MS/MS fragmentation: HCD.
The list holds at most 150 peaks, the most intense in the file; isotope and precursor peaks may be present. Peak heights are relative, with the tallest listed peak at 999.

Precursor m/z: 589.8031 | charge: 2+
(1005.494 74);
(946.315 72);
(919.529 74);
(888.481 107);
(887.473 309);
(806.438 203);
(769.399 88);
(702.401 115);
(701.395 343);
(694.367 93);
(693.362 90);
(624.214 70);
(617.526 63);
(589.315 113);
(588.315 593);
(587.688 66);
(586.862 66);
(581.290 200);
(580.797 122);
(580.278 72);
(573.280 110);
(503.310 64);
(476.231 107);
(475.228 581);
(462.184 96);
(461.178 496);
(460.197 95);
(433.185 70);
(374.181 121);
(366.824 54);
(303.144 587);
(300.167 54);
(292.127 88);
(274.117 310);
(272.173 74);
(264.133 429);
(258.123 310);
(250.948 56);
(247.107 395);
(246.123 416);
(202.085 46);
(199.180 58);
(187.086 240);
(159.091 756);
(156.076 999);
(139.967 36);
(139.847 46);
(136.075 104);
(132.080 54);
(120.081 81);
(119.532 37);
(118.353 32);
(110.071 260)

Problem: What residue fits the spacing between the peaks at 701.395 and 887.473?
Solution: The observed gap, 186.078, agrees with the residue mass of tryptophan (W), 186.079.

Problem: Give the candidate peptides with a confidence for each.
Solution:
#1 QYWLITAFH, 0.99

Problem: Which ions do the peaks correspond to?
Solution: 156.08 y(1) | 159.09 immonium W | 303.14 y(2) | 475.23 y(4) | 461.18 b(3)-NH3 | 264.13 a(2) | 701.40 y(6) | 274.12 b(2)-H2O | 887.47 y(7) | 110.07 immonium H | 581.29 precursor-NH3++ | 580.80 precursor-H2O++ | 374.18 y(3) | 702.40 y(6) isotope | 573.28 b(4)-H2O | 888.48 y(7) isotope | 476.23 y(4) isotope | 136.08 immonium Y | 462.18 b(3)-NH3 isotope | 460.20 b(3)-H2O | 292.13 b(2) | 120.08 immonium F | 272.17 internal-WL-CO | 300.17 internal-WL

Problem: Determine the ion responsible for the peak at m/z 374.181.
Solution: m/z 374.181 is labelled y(3), which refers to the last 3 residues (AFH), charge 1+.

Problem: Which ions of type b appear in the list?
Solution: b2.

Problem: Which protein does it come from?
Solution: TGF-beta receptor type-2 (TGFBR2, P37173), residues 320 to 328.